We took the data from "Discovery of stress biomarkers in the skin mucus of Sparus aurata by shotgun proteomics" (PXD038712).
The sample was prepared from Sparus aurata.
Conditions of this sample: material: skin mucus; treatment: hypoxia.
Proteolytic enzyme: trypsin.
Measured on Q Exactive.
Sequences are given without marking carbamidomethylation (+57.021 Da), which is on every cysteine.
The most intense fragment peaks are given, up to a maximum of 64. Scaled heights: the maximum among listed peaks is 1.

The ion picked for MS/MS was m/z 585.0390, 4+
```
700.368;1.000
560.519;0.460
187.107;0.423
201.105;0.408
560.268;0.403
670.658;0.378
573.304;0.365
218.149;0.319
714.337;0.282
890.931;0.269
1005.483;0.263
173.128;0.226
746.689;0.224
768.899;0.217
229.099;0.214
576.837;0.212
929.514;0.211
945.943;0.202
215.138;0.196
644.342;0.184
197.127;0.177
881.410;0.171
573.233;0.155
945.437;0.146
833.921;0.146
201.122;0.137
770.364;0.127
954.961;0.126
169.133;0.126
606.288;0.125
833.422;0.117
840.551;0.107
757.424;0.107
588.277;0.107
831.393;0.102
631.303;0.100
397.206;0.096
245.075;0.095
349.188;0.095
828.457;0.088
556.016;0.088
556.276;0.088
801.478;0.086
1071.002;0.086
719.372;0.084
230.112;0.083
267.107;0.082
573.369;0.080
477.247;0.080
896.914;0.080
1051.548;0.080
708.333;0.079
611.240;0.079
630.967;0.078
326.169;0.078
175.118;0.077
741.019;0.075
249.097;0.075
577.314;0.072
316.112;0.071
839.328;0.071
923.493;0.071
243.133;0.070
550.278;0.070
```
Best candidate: VPMTQDEHPRPQTTLEQMAK [0.99]
Formula: C98H161N29O33S2 | Precursor error: +0.7 ppm | Bonds covered: 13 of 19 | Organism: Sparus aurata | Stretches of unproven order: P9-T14, A19-K20
Ions assigned: 700.37 y12²⁺, 560.52 y19⁴⁺ isotope, 201.11 PM-CO internal, 560.27 y19⁴⁺, 670.66 y17³⁺, 218.15 y2, 714.34 y18³⁺, 890.93 y15²⁺, 1005.48 y17²⁺, 746.69 y19³⁺, 768.90 y13²⁺, 229.10 PM internal, 215.14 TL internal, 197.13 b2, 573.23 PMTQD internal, 833.92 y14²⁺ isotope, 201.12 y2-NH3, 954.96 y16²⁺, 169.13 a2, 606.29 y5, 833.42 y14²⁺, 588.28 y5-H2O, 245.08 DE internal, 349.19 y3, 1071.00 y18²⁺, 719.37 y6, 230.11 TQ internal, 267.11 EH internal, 477.25 y4, 249.10 EH-H2O internal, 243.13 LE internal